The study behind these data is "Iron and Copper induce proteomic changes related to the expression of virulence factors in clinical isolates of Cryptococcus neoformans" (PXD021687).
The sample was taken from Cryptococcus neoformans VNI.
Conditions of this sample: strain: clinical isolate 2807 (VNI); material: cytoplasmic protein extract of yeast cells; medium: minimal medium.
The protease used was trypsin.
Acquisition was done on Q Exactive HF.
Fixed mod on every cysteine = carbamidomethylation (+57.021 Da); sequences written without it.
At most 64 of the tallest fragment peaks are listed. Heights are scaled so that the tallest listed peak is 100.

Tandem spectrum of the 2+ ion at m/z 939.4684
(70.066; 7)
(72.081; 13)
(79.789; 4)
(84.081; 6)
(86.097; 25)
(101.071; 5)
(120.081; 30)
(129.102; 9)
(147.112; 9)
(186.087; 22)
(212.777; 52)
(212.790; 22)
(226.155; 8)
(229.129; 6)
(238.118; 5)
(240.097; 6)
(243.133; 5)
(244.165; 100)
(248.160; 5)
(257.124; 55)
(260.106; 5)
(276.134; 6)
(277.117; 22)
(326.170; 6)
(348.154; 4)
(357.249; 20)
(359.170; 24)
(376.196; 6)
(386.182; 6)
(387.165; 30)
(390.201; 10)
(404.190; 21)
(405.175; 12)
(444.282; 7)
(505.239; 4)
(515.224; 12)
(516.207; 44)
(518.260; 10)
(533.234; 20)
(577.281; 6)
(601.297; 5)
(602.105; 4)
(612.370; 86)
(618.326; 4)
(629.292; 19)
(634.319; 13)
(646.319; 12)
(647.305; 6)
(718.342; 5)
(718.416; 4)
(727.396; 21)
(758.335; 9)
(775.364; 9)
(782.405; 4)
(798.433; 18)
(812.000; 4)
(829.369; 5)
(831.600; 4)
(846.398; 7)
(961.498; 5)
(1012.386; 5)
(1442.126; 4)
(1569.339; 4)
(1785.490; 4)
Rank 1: QGAFELEAAYADPASLPK (0.99)
Modifications: none | Elemental formula: C85H128N20O28 | Precursor error: +0.8 ppm | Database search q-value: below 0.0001 | Source protein: Heat shock 70kDa protein 4 (CNAG_06208, J9W2T4) | Protein's organism: Cryptococcus neoformans | Stretches of unproven order: Q1-G2, P13-A14
Explained peaks:
y2 244.165
y6 612.370
b3 257.124
b5-NH3 516.207
F immonium 120.081
b4-NH3 387.165
L/I immonium 86.097
int FE 277.117
b2 186.087
y7 727.396
b4 404.190
y3 357.249
b5 533.234
b6-NH3 629.292
y8 798.433
int GAFE 405.175
b6 646.319
b5-H2O 515.224
int FEL 390.201
y1-H2O 129.102
y1 147.112
b7-NH3 758.335
b7 775.364
y2-H2O 226.155
y4 444.282
P immonium 70.066
b8 846.398
a4 376.196
a3 229.129
b4-H2O 386.182
int GAF 276.134
K-NH3 immonium 84.081
b3-NH3 240.097
y9 961.498
a1 101.071
int EL 243.133
b8-NH3 829.369
a6 618.326
int AFE 348.154
a5 505.239